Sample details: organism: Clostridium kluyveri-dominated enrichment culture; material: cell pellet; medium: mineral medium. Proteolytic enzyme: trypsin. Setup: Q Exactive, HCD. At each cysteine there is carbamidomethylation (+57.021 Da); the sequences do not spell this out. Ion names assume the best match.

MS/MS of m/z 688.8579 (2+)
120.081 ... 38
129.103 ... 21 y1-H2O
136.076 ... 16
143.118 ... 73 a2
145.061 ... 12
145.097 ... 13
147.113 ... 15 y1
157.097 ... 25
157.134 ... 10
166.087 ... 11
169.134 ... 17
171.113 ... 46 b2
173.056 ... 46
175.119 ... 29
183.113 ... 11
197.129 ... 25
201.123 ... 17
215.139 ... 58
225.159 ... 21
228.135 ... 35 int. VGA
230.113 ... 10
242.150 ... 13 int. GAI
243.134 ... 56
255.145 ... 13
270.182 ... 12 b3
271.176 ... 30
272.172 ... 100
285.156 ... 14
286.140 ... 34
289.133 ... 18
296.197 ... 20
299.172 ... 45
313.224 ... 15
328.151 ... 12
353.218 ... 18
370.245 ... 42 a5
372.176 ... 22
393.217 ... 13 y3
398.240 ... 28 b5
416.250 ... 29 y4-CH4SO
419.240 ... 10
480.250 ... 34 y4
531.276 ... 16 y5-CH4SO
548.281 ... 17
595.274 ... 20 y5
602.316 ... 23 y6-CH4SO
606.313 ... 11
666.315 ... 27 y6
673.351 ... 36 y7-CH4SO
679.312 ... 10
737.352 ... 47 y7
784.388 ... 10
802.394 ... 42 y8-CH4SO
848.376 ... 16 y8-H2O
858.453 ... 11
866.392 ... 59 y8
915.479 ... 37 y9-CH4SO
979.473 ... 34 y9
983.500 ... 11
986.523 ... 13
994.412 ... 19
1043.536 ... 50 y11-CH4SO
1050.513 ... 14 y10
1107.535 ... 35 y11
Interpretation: GLVGAIEAADSM[+15.9949]VK
Confidence: firm, 99%
Modifications: oxidation on M12 | Chemical formula: C58H101N15O21S | Theoretical neutral mass: 1375.7017 Da | Precursor error: -0.3 ppm | Explained intensity: 48% | Cleavages seen: 11 of 13 | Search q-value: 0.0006